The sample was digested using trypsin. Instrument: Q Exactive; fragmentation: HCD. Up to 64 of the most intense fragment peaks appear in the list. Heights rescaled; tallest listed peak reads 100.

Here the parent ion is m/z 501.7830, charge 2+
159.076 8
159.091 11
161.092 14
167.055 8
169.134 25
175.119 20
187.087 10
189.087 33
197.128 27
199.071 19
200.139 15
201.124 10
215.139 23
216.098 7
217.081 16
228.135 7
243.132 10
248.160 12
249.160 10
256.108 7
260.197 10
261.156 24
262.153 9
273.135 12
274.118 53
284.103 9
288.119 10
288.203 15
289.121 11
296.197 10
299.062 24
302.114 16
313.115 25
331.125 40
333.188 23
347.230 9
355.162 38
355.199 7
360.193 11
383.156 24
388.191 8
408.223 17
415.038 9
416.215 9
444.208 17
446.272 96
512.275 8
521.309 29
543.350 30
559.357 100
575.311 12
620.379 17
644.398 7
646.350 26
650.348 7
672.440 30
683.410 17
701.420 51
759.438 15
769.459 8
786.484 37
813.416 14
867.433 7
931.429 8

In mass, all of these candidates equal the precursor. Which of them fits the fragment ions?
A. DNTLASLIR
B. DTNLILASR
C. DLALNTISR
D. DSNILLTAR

B.

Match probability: 99%
Peak annotations: 175.119 = y1+, 189.087 = a2+, 199.071 = b2-H2O+, 217.081 = b2+, 262.153 = y2+, 313.115 = b3-H2O+, 331.125 = b3+, 333.188 = y3+, 416.215 = a4+, 444.208 = b4+, 446.272 = y4+, 559.357 = y5+, 672.440 = y6+, 769.459 = y7-NH3+, 786.484 = y7+